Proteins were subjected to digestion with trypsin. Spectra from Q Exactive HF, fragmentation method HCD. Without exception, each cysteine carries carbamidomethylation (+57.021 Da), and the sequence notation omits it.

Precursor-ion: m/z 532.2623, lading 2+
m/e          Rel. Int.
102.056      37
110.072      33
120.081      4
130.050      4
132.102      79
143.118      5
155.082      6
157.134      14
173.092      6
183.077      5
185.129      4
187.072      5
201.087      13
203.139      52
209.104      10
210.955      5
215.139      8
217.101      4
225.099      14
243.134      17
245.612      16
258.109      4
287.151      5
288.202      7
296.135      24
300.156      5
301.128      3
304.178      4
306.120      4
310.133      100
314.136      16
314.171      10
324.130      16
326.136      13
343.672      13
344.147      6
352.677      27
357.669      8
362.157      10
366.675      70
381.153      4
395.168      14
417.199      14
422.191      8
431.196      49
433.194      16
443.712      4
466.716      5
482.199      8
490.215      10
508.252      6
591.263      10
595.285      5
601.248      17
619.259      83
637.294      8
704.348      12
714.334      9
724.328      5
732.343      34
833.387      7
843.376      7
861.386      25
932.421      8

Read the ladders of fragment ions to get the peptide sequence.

Precursor record: m/z 532.2623 | charge 2+ | neutral mass 1062.510 Da.

The b series is read from the N-terminus and starts from a proton (1.007):
b2 225.099: +224.092 = a gap, perhaps H + S
b3 362.157: +137.058 = H
b4 433.194: +71.037 = A
b5 490.215: +57.021 = G
b6 619.259: +129.044 = E
b7 732.343: +113.084 = L/I
b8 861.386: +129.043 = E
b9 932.421: +71.035 = A
Remainder from the last b ion to MH+ minus water: 113.09 = L/I

Reading, N- to C-terminus: [224.092 Da]HAGELEAL (unresolved stretches are given as masses). Each L may be isoleucine.

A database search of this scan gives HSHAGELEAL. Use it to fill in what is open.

HS weighs 224.091, for the gap of 224.092.
Its calculated mass is 1062.509 Da, and the precursor gives 1062.510.

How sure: 99%
Peak assignments:
102.056 → immonium E
110.072 → immonium H
132.102 → y1
173.092 → internal EA-CO
183.077 → internal EA-H2O
185.129 → y2-H2O
187.072 → internal GE
201.087 → internal EA
203.139 → y2
209.104 → internal HA
215.139 → internal EL-CO
225.099 → b2
243.134 → internal EL
245.612 → b5++
258.109 → internal AGE
296.135 → internal SHA
300.156 → internal GEL
301.128 → b6-H2O++
310.133 → b6++
314.171 → y3-H2O
344.147 → b3-H2O
357.669 → b7-H2O++
362.157 → b3
366.675 → b7++
395.168 → internal HAGE
422.191 → b8-H2O++
431.196 → b8++
433.194 → b4
466.716 → b9++
490.215 → b5
591.263 → a6
601.248 → b6-H2O
619.259 → b6
704.348 → a7
714.334 → b7-H2O
732.343 → b7
833.387 → a8
843.376 → b8-H2O
861.386 → b8
932.421 → b9